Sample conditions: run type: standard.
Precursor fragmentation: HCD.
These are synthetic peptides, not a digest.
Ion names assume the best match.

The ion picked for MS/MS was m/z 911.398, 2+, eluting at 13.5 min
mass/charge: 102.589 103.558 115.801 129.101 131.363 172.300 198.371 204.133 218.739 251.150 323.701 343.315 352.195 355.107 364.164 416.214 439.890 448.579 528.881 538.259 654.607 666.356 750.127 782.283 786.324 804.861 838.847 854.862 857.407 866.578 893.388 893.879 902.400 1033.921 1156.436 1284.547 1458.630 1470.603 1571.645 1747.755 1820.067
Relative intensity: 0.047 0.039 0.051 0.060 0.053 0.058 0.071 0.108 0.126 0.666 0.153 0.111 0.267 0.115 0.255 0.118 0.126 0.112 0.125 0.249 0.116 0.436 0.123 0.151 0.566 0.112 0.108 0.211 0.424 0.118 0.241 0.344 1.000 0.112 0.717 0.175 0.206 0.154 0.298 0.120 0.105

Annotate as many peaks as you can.
204.133 [y2 +GK], 364.164 [y3 +C(cam)], 782.283 [y6 +C(cam)EE], 1156.436 [y9 +PYN], 1284.547 [y10 +K], 1470.603 [y12 +GE], 1571.645 [y13 +T], 786.324 [y13 2+], 854.862 [y14 2+ +H], 251.150 [b2 +LH], 352.195 [b3 +T], 538.259 [b5 +GE], 666.356 [b6 +K], 1458.630 [b12], 129.101 [y1-H2O], 902.400 [p-H2O 2+], 416.214 [internal TGEK]

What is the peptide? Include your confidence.
LHTGEKPYNC(cam)EEC(cam)GK
Match confidence: 99%

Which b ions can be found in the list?
b2, b3, b5, b6 and b12.

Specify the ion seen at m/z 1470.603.
m/z 1470.603 is labelled y12, which refers to the last 12 residues (GEKPYNCEECGK), charge 1+.

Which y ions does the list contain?
y2, y3, y6, y9, y10, y12, y13 and y14.